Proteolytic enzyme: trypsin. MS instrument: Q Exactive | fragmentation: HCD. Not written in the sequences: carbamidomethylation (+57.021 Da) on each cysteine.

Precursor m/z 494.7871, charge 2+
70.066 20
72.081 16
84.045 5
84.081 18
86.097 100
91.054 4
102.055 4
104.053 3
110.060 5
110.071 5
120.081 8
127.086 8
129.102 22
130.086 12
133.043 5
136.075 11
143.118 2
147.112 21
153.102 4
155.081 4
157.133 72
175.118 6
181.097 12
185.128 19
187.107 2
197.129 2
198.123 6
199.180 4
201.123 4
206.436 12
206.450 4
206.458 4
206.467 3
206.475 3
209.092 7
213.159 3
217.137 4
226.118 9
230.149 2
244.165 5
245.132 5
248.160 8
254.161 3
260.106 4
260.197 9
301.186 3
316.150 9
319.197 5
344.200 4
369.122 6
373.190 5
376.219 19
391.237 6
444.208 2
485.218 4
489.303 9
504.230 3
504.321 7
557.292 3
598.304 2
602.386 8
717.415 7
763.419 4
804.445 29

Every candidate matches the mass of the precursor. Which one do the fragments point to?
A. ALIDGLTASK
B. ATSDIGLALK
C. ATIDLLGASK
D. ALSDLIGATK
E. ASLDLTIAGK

ALSDLIGATK, candidate D.

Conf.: 99%
Fragment matches:
147.112: y1
248.160: y2
319.197: y3
376.219: y4
489.303: y5
602.386: y6
717.415: y7
804.445: y8
185.128: b2
129.102: y1-H2O
130.086: y1-NH3
230.149: y2-H2O
301.186: y3-H2O
157.133: a2
244.165: a3
201.123: int(LS)
316.150: int(LSD)
84.081: immonium K-NH3
86.097: immonium L/I